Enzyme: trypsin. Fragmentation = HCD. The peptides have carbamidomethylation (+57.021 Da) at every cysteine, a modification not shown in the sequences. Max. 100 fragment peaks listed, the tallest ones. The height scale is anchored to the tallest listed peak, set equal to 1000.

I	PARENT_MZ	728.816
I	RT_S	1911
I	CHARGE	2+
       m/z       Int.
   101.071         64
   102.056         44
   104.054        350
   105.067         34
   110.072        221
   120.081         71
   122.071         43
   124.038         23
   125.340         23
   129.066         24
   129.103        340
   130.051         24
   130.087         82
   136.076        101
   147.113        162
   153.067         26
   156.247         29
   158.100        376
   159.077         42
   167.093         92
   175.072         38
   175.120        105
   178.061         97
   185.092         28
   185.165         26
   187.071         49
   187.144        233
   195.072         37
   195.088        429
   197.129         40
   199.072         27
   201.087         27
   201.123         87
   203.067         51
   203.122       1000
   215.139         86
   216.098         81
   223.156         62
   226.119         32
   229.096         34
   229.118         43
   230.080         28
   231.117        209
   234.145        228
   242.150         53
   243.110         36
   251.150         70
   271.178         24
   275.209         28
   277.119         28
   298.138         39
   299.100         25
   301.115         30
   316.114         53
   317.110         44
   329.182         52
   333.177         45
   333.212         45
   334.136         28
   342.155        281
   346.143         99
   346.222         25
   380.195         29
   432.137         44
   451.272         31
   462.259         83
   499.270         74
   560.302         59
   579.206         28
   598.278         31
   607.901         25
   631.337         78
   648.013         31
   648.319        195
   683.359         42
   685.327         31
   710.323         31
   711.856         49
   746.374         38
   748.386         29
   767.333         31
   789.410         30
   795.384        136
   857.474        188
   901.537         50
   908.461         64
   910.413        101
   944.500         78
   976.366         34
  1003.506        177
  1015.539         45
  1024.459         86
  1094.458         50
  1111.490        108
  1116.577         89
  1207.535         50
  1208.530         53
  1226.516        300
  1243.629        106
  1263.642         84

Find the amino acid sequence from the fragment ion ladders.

Precursor record: m/z 728.816 | charge 2+ | neutral mass 1455.617 Da.

y series, read from the C-terminus, starting from water plus a proton (19.018):
y1 147.113: +128.095 = K
y2 234.145: +87.032 = S
y3 333.212: +99.067 = V
y4 462.259: +129.047 = E
y(n) 648.319: +186.060 = a gap consistent with W, or A + D, or E + G
y(n) 795.384: +147.065 = F
y(n) 910.413: +115.029 = D
y(n) 1024.459: +114.046 = N
y(n) 1111.490: +87.031 = S
y(n) 1226.516: +115.026 = D
Remainder from the last y ion to MH+: 230.11 = a gap consistent with E + T, or M + V

Here is the b series, read from the N-terminus and starting from a proton (1.007):
b2 231.117: +230.110 = a gap consistent with E + T, or M + V
b3 346.143: +115.026 = D

These steps get as far as (230.110 Da)DSNDF(186.060 Da)EVSK, leaving the gaps open.

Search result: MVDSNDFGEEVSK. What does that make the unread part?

- MV: calculated 230.109, observed 230.110
- GE: calculated 186.064, observed 186.060
Whole peptide: calculated 1455.619 Da, measured 1455.617.

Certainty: very strong
Annotated peaks:
- Imm-E, 102.056
- Imm-M, 104.054
- Imm-F, 120.081
- y1-H2O, 129.103
- y1-NH3, 130.087
- y1, 147.113
- a2, 203.122
- b2, 231.117
- y2, 234.145
- int. DSN-H2O, 299.100
- int. GEE, 316.114
- int. DSN, 317.110
- y3, 333.212
- b3, 346.143
- int. DSND, 432.137
- y4, 462.259
- y6, 648.319
- y7, 795.384
- y8, 910.413
- y9, 1024.459
- y10-NH3, 1094.458
- y10, 1111.490
- y11, 1226.516
Probably mixed in: GHFIGTVDAGGIGEK (2+, m/z 729.37): b2 195.088, y3 333.177, b3 342.155, y6 560.302, y7 631.337, y11 1003.506